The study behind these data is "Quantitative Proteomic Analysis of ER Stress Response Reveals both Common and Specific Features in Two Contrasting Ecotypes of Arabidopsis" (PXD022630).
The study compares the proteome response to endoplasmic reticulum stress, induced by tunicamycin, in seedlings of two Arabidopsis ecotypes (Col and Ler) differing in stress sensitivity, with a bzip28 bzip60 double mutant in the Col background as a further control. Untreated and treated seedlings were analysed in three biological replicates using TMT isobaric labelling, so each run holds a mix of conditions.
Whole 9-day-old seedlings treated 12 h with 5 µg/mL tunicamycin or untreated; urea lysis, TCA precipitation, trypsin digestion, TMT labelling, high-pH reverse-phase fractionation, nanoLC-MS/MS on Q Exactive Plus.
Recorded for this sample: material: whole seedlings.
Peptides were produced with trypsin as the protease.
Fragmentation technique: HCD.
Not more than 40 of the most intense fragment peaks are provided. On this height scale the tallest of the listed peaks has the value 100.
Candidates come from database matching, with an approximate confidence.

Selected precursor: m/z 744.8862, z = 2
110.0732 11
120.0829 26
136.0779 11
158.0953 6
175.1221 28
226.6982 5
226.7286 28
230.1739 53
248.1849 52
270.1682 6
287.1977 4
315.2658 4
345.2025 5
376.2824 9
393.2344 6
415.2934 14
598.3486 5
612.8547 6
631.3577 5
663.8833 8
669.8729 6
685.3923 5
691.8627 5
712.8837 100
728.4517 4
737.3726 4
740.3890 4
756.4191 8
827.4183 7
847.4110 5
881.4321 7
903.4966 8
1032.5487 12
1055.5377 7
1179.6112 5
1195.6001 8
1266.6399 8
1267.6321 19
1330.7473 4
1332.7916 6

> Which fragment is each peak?
Imm-F (120.0829) | y1-NH3 (158.0953) | y1 (175.1221) | whole tag (230.1739) | b1 (287.1977) | y3 (393.2344) | b4-CH4SO (598.3486) | b5-CH4SO (685.3923) | parent-CH4SO²⁺ (712.8837) | y6 (740.3890) | b6-CH4SO (756.4191) | y7 (827.4183) | b7-CH4SO (903.4966) | b8-CH4SO (1032.5487) | y9 (1055.5377) | b9-CH4SO (1179.6112)

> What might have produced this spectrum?
#1 (tmt)-GM(ox)VESAFEFAR (confident, 99%)

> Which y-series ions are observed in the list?
y1, y3, y6, y7 and y9.

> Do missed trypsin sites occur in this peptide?
Zero missed sites.

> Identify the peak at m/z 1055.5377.
That peak, m/z 1055.5377, is y9: the last 9 residues (VESAFEFAR), charge 1+.